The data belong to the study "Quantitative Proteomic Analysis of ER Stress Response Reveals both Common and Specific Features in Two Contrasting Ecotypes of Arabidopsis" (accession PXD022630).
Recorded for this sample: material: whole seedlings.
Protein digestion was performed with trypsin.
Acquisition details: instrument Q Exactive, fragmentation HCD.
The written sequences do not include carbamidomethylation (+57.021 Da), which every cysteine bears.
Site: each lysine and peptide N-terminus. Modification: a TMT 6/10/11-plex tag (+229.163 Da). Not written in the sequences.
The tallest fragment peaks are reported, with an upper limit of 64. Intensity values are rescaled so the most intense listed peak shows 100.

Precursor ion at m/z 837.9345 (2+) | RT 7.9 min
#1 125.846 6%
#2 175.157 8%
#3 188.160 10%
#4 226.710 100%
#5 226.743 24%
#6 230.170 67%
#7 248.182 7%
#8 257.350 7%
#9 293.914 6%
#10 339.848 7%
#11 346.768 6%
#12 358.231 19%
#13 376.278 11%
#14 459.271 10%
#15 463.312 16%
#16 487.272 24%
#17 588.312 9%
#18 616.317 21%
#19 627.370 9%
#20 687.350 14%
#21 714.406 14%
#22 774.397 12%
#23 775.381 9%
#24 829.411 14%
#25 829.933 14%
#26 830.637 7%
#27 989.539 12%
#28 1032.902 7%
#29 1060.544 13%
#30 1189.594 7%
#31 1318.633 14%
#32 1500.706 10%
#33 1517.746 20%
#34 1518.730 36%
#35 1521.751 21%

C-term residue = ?
K = lysine.

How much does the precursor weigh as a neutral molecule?
It comes to 1673.854 Da, via (m/z − 1.00728) × 2.

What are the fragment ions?
mz,ion
230.17,intact tag
358.23,b1
376.28,y1
459.27,a2
463.31,y2
487.27,b2
588.31,a3
616.32,b3
687.35,b4
774.40,b5
829.41,precursor-NH3²⁺

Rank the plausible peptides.
QEEASSTSYSK [90%]

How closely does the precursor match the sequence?
Computed m/z 837.9330, giving +1.8 ppm error.

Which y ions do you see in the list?
y1 and y2.

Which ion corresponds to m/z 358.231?
The signal at m/z 358.231 corresponds to b1, namely the first residue (Q), charge 1+.